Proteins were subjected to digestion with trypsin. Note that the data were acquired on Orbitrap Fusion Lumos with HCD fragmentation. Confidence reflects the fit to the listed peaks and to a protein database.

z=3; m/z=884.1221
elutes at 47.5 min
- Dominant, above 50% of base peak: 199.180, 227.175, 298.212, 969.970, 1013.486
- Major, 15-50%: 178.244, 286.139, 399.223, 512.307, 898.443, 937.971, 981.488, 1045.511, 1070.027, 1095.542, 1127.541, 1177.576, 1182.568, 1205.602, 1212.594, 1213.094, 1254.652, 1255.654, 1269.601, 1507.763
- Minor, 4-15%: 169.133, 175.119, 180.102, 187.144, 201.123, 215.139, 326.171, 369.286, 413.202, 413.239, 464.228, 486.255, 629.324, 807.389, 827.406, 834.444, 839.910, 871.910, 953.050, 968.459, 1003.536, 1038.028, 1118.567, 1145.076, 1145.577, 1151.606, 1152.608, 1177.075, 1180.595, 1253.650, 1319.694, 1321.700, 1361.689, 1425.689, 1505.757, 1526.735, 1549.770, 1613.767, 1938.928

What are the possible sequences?
#1 LIAVDISPVESTGVSHFATYVAAM(ox)R	very high

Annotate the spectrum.
199.180 a2, 969.970 y18²⁺, 227.175 b2, 1013.486 y19²⁺, 298.212 b3, 1213.094 y23²⁺ M+1, 1127.541 y21²⁺, 937.971 y18-CH4SO²⁺, 981.488 y19-CH4SO²⁺, 1269.601 y11, 286.139 int. AVD, 1205.602 y11-CH4SO, 1177.576 y22²⁺ M+1, 1212.594 y23²⁺, 1070.027 y20²⁺, 512.307 b5, 1095.542 y21-CH4SO²⁺, 898.443 y8, 399.223 int. IAVD, 1045.511 y9, 1182.568 y10, 1361.689 y13-CH4SO, 871.910 y16²⁺, 1177.075 y22²⁺, 1180.595 y23-CH4SO²⁺, 413.202 int. DISP, 1425.689 y13, 1613.767 y15, 326.171 int. PVE, 175.119 y1, 464.228 y4, 1145.577 y22-CH4SO²⁺ M+1, 201.123 int. IS, 834.444 y8-CH4SO, 807.389 y15²⁺, 827.406 y7, 1038.028 y20-CH4SO²⁺, 1526.735 y14, 839.910 y16-CH4SO²⁺, 1118.567 y10-CH4SO, 1549.770 y15-CH4SO, 1145.076 y22-CH4SO²⁺, 1938.928 y18